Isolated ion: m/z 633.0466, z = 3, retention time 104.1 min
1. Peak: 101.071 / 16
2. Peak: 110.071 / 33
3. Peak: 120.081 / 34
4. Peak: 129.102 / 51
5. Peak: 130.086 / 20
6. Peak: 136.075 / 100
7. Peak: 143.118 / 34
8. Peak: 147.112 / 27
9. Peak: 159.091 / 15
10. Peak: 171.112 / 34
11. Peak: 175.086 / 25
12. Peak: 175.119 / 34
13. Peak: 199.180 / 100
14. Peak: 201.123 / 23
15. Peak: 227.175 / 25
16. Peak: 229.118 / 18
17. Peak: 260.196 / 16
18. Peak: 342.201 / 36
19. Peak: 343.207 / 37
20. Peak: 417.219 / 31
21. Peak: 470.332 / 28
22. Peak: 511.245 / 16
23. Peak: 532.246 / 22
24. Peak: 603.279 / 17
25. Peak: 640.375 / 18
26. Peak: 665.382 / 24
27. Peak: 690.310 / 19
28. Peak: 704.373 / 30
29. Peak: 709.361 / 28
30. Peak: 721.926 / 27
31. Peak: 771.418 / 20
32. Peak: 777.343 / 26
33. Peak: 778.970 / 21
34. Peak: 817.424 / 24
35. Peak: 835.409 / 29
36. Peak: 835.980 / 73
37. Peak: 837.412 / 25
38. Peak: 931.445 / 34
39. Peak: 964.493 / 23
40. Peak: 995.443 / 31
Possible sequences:
#1 LIDIISHQHIEKPLLK (confidence 90%)
Elemental formula: C88H149N23O23
Monoisotopic mass: 1896.1197 Da
Error: -0.9 ppm
Explained intensity: 38%
Order not shown by the fragments: S6-K12, P13-L14
Peak annotations:
a2+ 199.180
y14++ 835.980
y1-H2O+ 129.102
b3+ 342.201
imm(H) 110.071
y4+ 470.332
y12++ 721.926
y1+ 147.112
b2+ 227.175
y11++ 665.382
y1-NH3+ 130.086
imm(Q) 101.071
y2+ 260.196

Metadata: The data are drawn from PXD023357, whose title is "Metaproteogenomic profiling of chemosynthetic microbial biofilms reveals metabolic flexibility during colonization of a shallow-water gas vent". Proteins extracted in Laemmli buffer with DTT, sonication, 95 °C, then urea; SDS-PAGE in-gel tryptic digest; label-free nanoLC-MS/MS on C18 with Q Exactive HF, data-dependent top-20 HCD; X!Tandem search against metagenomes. Experimental condition: organism: microbial mat metagenome (Epsilon- and Gammaproteobacteria); material: filamentous microbial biofilm; setting: shallow-water marine gas vent, about 3 m depth; extract: total protein, Laemmli buffer and urea, in-gel trypsin digest; method: label-free nanoLC-MS/MS, C18, Q Exactive HF, data-dependent acquisition. Digestion: trypsin.